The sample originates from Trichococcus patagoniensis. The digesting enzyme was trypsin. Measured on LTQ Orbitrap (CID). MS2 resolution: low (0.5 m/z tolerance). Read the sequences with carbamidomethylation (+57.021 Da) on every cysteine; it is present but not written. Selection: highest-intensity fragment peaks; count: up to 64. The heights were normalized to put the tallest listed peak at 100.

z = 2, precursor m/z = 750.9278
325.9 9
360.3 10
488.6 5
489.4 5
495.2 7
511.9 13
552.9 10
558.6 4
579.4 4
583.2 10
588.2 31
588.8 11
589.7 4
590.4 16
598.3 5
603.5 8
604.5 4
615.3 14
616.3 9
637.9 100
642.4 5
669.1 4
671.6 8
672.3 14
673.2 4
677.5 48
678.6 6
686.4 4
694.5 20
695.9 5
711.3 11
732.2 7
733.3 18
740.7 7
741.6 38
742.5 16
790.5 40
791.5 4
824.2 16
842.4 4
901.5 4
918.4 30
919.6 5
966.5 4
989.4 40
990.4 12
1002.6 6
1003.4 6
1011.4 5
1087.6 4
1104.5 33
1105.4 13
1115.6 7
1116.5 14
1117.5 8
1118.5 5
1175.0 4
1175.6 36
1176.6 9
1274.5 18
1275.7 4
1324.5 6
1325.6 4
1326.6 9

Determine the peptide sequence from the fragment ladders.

The precursor has m/z 750.9278 and charge 2+, which gives a neutral mass of 1499.841 Da.

Start at 19.018 (water plus a proton) and follow the y series from the C-terminus:
y ion 360.3: +341.3 = a gap of unknown composition
y ion 590.4: +230.1 = a gap that fits D + D, or E + T, or M + V (order open)
y ion 677.5: +87.1 = S
y ion 790.5: +113.0 = L/I
y ion 918.4: +127.9 = K/Q
y ion 989.4: +71.0 = A
y ion 1104.5: +115.1 = D
y ion 1175.6: +71.1 = A
y ion 1274.5: +98.9 = V
Last y -> MH+ (whole peptide): 226.3 = a gap that fits E + P, or L/I + L/I (order open)

b series from the N-terminal end, starting value H+ (1.007):
b ion 325.9: +324.9 = a gap of unknown composition
b ion 511.9: +186.0 = a gap that fits W, or A + D, or E + G, or S + V (order open)
b ion 583.2: +71.3 = A
b ion 711.3: +128.1 = K/Q
b ion 824.2: +112.9 = L/I
b ion 1326.6: +502.4 = a gap of unknown composition
From the end of the b ladder to the whole peptide (MH+, less water): 156.2 = R

Across the two ladders, b 1326.6 to the complement of y 360.3: 185.0 = a gap that fits A + N, or G + K/Q (order open)

Reading, N- to C-terminus: [226.3 Da]VADA(K/Q)LS[230.1 Da][185.0 Da]R (unresolved stretches are given as masses). L = Leu or Ile.

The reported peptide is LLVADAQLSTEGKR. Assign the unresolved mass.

- LL: calculated 226.168, observed 226.3
- TE: calculated 230.090, observed 230.1
- GK: calculated 185.116, observed 185.0
Whole peptide: calculated 1499.831 Da, measured 1499.841.

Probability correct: 99%
Identified fragments: 325.9: b3, 360.3: y3, 511.9: b5, 552.9: y10²⁺, 583.2: b6, 588.2: y11²⁺, 590.4: y5, 637.9: y12²⁺, 677.5: y6, 678.6: y6 isotope, 694.5: y13²⁺, 711.3: b7, 741.6: parent-H2O²⁺, 790.5: y7, 791.5: y7 isotope, 824.2: b8, 901.5: y8-NH3, 918.4: y8, 919.6: y8 isotope, 989.4: y9, 990.4: y9 isotope, 1104.5: y10, 1105.4: y10 isotope, 1175.6: y11, 1176.6: y11 isotope, 1274.5: y12, 1326.6: b13